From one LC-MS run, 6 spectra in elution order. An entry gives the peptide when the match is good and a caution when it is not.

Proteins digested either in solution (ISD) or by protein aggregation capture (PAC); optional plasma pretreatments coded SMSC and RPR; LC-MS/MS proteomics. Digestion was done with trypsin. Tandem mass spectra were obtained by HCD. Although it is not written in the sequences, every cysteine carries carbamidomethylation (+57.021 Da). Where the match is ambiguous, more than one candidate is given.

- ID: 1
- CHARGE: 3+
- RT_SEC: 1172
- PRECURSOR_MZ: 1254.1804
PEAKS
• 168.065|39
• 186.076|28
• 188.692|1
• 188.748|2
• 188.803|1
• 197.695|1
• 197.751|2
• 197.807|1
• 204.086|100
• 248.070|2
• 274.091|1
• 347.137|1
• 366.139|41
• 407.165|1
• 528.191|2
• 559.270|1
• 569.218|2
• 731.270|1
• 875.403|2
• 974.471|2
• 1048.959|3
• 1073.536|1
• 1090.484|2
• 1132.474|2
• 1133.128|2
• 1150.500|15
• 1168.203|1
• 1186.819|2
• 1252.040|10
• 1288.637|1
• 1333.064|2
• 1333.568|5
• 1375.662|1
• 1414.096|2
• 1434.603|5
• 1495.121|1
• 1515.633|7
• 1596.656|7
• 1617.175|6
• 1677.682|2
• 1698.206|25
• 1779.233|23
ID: SCVCTN[Glycan:HexNAc5Hex4]SSQVVCRPEEGK 90%
What each peak is: 559.270: y5, 875.403: y7, 974.471: y8, 1073.536: y9, 1288.637: y11, 1375.662: y12, 248.070: b2, 347.137: b3, 168.065: ox HexNAc-2H2O, 186.076: ox HexNAc-H2O, 204.086: ox HexNAc, 366.139: ox HexHexNAc, 528.191: ox Hex2HexNAc, 1048.959: Y0++, 1150.500: Y1++, 1252.040: Y2++, 1333.064: Y3++, 1414.096: Y4++, 1495.121: Y5++, 1333.568: Y3++ iso1

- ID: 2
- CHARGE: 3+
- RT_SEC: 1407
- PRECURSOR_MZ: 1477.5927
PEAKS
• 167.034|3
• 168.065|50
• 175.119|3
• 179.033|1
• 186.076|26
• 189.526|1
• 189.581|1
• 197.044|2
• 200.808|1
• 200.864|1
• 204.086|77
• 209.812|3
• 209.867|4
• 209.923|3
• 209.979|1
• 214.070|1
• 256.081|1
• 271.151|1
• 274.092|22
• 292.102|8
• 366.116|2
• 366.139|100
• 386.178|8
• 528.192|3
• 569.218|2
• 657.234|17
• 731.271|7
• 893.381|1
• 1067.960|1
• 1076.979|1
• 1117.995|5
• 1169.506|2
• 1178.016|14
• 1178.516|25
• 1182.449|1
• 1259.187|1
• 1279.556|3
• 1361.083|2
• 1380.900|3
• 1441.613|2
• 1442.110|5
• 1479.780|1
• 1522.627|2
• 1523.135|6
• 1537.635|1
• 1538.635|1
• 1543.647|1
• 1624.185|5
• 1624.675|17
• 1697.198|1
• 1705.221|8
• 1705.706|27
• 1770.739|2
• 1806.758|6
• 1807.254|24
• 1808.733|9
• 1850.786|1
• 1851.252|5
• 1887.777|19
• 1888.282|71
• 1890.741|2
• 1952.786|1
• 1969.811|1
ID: RNDAGSYECEIQNPASAN[Glycan:HexNAc5Hex6NeuAc1]R 90%
What each peak is: 175.119: y1, 271.151: b2, 386.178: b3, 893.381: b8, 1182.449: b10, 1537.635: b13, 1705.706: b15, 168.065: ox HexNAc-2H2O, 186.076: ox HexNAc-H2O, 204.086: ox HexNAc, 274.092: ox NeuAc-H2O, 292.102: ox NeuAc, 366.139: ox HexHexNAc, 528.192: ox Hex2HexNAc, 657.234: ox HexHexNAcNeuAc, 1178.016: Y1++, 1279.556: Y2++, 1441.613: Y4++, 1522.627: Y5++, 1178.516: Y1++ iso1, 1442.110: Y4++ iso1, 1523.135: Y5++ iso1, 1538.635: b13 iso1

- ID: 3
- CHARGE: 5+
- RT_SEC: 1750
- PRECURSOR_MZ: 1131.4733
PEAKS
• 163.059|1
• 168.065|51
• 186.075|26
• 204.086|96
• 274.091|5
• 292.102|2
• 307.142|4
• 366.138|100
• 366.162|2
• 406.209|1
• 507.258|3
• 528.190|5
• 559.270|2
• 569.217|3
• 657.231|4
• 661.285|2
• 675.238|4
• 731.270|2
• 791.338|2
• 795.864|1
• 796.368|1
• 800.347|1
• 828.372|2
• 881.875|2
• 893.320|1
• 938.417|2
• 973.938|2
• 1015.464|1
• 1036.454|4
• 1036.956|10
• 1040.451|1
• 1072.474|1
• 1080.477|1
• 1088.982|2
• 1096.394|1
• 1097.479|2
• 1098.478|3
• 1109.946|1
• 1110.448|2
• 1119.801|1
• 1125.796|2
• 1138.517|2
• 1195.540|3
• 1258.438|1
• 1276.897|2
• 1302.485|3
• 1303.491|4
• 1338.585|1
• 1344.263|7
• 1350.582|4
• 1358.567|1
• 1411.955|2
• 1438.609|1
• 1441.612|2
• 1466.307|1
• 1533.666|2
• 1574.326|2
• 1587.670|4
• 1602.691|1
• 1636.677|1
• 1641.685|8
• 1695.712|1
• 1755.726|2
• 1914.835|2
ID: CSQKPVTHCVEDGTYLATEVNPADTCCNITVCK plus an N-glycan near 1826 Da; its composition is open 90%
What each peak is: 307.142: y2, 406.209: y3, 507.258: y4, 1438.609: y12, 1098.478: b9, 1441.612: b12, 800.347: b14++, 881.875: b15++, 938.417: b16++, 973.938: b17++, 1088.982: b19++, 1138.517: b20++, 1195.540: b21++, 1080.477: b9-H2O, 791.338: b14-H2O++, 1015.464: b18-H2O++, 168.065: ox HexNAc-2H2O, 186.075: ox HexNAc-H2O, 204.086: ox HexNAc, 366.138: ox HexHexNAc, 528.190: ox Hex2HexNAc, 1344.263: Y1+++, 1411.955: Y2+++

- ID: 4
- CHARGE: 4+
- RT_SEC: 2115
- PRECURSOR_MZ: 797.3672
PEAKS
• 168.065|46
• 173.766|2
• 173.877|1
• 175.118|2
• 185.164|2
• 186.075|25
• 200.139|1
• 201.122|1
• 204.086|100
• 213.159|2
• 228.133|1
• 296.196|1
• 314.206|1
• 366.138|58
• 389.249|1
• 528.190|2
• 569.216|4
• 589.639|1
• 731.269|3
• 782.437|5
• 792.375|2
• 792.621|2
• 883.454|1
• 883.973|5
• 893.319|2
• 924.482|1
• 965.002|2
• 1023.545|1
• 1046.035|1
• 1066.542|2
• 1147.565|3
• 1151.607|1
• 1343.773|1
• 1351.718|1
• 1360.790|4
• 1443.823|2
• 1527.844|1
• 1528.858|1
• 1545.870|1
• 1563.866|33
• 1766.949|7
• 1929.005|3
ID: VITVQVAN[Glycan:HexNAc5Hex5]FTLR 90%
What each peak is: 175.118: y1, 389.249: y3, 213.159: b2, 314.206: b3, 296.196: b3-H2O, 185.164: a2, 168.065: ox HexNAc-2H2O, 186.075: ox HexNAc-H2O, 204.086: ox HexNAc, 366.138: ox HexHexNAc, 528.190: ox Hex2HexNAc, 782.437: Y1++, 883.973: Y2++, 965.002: Y3++, 1046.035: Y4++, 1360.790: Y0, 1563.866: Y1, 1766.949: Y2, 1929.005: Y3, 200.139: internal-VQ-CO, 201.122: internal-TV, 228.133: internal-VQ

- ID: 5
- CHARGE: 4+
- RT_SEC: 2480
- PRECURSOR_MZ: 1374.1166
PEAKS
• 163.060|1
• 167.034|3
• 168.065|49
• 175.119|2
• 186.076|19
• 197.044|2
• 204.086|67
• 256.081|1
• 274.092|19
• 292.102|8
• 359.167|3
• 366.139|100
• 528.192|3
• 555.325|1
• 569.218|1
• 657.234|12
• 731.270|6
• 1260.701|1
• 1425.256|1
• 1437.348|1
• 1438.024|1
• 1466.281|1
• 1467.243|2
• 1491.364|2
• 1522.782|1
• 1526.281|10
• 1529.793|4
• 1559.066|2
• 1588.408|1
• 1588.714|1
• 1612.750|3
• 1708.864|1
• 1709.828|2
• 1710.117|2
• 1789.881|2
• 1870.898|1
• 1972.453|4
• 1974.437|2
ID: no confident match

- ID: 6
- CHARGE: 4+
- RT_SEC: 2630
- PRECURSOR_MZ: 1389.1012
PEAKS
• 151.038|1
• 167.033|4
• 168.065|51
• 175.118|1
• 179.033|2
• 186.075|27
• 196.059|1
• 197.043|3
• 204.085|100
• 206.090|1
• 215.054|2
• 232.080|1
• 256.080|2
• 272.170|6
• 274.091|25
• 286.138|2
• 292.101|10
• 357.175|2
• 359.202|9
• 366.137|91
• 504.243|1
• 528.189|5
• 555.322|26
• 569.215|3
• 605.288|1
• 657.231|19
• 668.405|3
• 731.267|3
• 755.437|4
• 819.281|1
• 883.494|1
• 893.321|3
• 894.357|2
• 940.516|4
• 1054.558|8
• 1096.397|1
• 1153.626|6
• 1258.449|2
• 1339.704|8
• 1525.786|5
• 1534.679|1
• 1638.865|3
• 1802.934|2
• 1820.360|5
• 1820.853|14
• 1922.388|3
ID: no reliable match